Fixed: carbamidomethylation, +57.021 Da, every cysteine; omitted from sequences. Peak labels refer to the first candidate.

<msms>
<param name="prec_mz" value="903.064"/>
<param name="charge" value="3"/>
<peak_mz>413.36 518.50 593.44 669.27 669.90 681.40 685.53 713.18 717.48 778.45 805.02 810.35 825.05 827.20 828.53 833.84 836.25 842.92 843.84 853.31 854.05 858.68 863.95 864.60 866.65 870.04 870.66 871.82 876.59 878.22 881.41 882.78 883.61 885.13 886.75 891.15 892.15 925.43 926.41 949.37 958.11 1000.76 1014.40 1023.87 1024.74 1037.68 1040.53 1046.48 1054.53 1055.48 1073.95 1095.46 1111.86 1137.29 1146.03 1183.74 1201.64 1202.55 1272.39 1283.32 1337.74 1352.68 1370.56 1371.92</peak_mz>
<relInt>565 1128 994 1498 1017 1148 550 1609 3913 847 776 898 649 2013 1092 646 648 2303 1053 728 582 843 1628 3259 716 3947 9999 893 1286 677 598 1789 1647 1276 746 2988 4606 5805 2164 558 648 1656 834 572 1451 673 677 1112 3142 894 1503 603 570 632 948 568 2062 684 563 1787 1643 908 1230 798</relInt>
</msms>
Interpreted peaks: y6 = 681.40, y7 +F = 828.53, y8 +P = 925.43, y9 +E = 1054.53, y12 +PGE = 1337.74, y12(2+) = 669.27, y17(2+) = 958.11, b11 = 1370.56, b15(2+) = 892.15, b18(2+) +PFY = 1095.46, b19(2+) +T = 1146.03, b10-H3PO4(2+) = 593.44, b12-H3PO4(2+) = 685.53, b14-H3PO4(2+) = 778.45, b15-H3PO4(2+) = 842.92, b18-H3PO4(2+) = 1046.48, y7-H2O or b7-H3PO4 = 810.35, prec-H3PO4(3+) = 870.66, y8 13C = 926.41, y9 13C = 1055.48
Putative IDs:
* RLKS[+79.9663]VEDEMDSPGEEPFYTGQGR: favoured
* RLKSVEDEMDS[+79.9663]PGEEPFYTGQGR: outside chance
Protein match: Nuclear factor 1 A-type (Nfia, Q02780); Protein positions: 300-322; Organism: Mus musculus

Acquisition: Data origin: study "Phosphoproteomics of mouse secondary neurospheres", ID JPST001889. This sample is of Mus musculus origin. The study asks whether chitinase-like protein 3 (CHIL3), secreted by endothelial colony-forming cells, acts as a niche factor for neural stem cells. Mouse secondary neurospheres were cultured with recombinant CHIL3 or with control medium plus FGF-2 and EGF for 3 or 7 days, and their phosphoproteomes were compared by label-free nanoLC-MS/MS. Proteins were subjected to digestion with trypsin. Spectra from LTQ Orbitrap. Low-resolution MS/MS; allow 0.5 m/z on fragment masses.